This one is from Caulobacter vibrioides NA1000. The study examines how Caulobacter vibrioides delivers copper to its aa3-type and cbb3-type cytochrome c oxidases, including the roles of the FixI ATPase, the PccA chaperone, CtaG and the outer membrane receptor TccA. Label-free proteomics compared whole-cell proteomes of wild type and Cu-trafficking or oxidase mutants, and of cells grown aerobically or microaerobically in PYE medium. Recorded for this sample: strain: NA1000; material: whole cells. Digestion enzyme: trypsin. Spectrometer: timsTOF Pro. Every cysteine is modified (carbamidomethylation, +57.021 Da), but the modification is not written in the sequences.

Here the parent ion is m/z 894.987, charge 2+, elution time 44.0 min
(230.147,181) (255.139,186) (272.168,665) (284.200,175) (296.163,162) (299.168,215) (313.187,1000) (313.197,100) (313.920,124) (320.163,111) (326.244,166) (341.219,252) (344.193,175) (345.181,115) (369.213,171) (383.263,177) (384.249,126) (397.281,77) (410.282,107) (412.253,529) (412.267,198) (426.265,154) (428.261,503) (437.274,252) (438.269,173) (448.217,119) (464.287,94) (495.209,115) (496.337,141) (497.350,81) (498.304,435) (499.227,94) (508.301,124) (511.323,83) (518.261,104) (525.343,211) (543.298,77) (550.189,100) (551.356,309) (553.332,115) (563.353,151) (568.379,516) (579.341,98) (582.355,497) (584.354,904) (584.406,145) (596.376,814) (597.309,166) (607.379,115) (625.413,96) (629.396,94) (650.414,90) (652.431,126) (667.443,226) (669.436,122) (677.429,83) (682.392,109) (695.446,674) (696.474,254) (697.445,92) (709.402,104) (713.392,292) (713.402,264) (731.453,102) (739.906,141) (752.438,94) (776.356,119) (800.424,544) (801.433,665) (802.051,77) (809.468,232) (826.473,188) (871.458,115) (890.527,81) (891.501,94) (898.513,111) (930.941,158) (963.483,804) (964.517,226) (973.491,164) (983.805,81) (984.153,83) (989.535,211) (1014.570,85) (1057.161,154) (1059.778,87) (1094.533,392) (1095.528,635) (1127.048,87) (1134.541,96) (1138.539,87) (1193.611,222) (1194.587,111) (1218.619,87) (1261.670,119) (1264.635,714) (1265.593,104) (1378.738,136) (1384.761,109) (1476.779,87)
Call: AQLVLAVMYSEGVGVPR (very high, 99%)
Elemental formula: C80H133N21O23S | Calculated mass: 1787.9604 Da | Explained intensity: 49% | Bonds covered: 11 of 16 | Protein: Stalk cross-band protein StpA (stpA, A0A0H3CCF8) | Protein positions: 396-412 | Order taken from the database: A1-L3, G12-V13, G14-V15, P16-R17
Peak labels:
- y2, 272.168
- b3-NH3, 296.163
- b3, 313.187
- LVL internal, 326.244
- QLV internal, 341.219
- VLAV internal, 383.263
- LVLA internal, 397.281
- b4, 412.253
- y4, 428.261
- b5, 525.343
- a6, 568.379
- b6-NH3, 579.341
- y6, 584.354
- b6, 596.376
- y11 2+, 597.309
- b7-H2O, 677.429
- b7, 695.446
- y7, 713.392
- y8, 800.424
- b8-NH3, 809.468
- b8, 826.473
- y9, 963.483
- b9, 989.535
- y10, 1094.533
- y11, 1193.611
- y12, 1264.635
- y14, 1476.779